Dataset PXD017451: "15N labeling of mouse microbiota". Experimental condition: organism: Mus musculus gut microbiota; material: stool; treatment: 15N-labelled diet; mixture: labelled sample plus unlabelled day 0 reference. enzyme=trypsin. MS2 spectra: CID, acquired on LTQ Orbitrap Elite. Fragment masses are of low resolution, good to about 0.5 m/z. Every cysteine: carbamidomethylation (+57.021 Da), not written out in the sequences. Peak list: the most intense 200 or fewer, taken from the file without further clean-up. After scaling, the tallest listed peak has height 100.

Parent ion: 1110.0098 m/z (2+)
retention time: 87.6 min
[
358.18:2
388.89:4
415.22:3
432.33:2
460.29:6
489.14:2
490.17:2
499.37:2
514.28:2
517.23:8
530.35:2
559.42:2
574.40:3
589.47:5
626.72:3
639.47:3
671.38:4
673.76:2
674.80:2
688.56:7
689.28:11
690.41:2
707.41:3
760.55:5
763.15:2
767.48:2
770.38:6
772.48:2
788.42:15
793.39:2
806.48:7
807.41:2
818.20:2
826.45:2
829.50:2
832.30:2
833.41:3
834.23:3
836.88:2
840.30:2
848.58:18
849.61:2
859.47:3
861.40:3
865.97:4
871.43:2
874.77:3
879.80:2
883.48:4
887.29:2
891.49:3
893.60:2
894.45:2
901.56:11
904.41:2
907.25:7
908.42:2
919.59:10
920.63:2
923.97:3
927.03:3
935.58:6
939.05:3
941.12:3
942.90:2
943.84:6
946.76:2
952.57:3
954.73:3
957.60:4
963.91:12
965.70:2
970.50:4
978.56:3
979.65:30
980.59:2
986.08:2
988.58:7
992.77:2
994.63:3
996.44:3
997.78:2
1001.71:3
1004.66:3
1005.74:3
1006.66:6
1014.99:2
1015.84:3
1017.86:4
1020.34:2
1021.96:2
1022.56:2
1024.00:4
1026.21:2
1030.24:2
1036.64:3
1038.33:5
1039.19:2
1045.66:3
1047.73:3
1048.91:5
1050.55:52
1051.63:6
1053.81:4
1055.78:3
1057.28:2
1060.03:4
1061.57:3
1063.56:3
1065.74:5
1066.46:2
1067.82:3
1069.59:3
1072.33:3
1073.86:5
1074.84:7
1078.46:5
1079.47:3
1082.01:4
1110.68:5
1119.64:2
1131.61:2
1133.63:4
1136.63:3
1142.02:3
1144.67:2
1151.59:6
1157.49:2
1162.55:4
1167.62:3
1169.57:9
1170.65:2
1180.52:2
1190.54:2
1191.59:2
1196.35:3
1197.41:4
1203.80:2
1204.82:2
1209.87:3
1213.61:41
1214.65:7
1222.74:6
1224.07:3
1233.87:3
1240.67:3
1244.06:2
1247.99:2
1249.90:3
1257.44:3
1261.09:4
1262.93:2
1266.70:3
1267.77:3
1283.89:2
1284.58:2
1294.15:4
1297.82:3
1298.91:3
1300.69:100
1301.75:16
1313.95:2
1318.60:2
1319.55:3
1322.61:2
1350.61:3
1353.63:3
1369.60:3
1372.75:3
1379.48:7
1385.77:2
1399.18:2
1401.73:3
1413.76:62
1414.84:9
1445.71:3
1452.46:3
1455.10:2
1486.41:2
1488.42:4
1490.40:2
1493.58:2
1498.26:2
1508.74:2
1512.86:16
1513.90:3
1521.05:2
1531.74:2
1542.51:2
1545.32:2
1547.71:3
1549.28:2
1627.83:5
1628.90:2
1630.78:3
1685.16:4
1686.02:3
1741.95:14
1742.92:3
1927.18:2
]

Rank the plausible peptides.
EYGGAGGDVLSYAMCVEELAK (0.99)

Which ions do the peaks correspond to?
b6-H2O (517.23) | b7-H2O (574.40) | y5 (589.47) | y6 (688.56) | b8-H2O (689.28) | b8-H2O 13C (690.41) | b9-H2O (788.42) | b9 (806.48) | b9 13C (807.41) | y7 (848.58) | y7 13C (849.61) | b10-H2O (901.56) | b10 (919.59) | b10 13C (920.63) | y19 2+ (963.91) | y8 (979.65) | y8 13C (980.59) | b11-H2O (988.58) | b11 (1006.66) | y9 (1050.55) | y9 13C (1051.63) | b12-H2O (1151.59) | b12 (1169.57) | b12 13C (1170.65) | y10 (1213.61) | y10 13C (1214.65) | b13-H2O (1222.74) | b13 (1240.67) | y11 (1300.69) | y11 13C (1301.75) | y12 (1413.76) | y12 13C (1414.84) | y13 (1512.86) | y13 13C (1513.90) | b15 (1531.74) | y14 (1627.83) | y14 13C (1628.90) | b16 (1630.78) | y16 (1741.95) | y16 13C (1742.92)

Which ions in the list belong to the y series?
y5, y6, y7, y8, y9, y10, y11, y12, y13, y14, y16 and y19.

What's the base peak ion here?
m/z 1300.69: y11, the last 11 residues (SYAMCVEELAK), charge 1+.